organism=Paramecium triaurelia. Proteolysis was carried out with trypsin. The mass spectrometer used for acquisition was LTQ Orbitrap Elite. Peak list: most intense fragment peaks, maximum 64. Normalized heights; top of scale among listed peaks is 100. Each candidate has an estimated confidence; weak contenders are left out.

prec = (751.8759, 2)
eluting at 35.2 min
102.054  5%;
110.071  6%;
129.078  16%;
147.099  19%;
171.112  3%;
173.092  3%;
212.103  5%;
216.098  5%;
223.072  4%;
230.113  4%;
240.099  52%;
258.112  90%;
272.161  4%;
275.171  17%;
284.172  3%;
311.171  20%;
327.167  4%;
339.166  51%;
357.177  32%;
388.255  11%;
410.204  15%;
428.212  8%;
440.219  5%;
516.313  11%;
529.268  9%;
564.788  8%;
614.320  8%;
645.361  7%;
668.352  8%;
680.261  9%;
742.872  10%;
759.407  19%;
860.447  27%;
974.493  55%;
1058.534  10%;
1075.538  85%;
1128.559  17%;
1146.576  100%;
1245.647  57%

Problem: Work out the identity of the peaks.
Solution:
a1: 102.054
int. VA: 171.112
int. AT: 173.092
int. TN: 216.098
a2: 230.113
b2-H2O: 240.099
b2: 258.112
int. VAT: 272.161
y2: 275.171
b3-H2O: 339.166
b3: 357.177
y3: 388.255
b4-H2O: 410.204
b4: 428.212
y4: 516.313
b5: 529.268
y10-H2O^2: 564.788
y11-H2O^2: 614.320
y5: 645.361
precursor-H2O^2: 742.872
y6: 759.407
y7: 860.447
y8: 974.493
y9: 1075.538
y10-H2O: 1128.559
y10: 1146.576
y11: 1245.647

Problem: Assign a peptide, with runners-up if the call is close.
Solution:
  EQVATNTNEQIQK	99%

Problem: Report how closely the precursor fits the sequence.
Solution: The mass error is 0.0 ppm, as the calculated m/z is 751.8759.

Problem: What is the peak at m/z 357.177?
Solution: Ion: b3. m/z: 357.177. Corresponds to the first 3 residues (EQV), charge 1+.

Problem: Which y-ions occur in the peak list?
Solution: y2, y3, y4, y5, y6, y7, y8, y9, y10 and y11.

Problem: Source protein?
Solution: ABC transporter domain-containing protein (POCTA_138.1.T1310146, A0A8S1XW20, Paramecium octaurelia), residues 119 to 131; it is shared, with other genes numbering 3.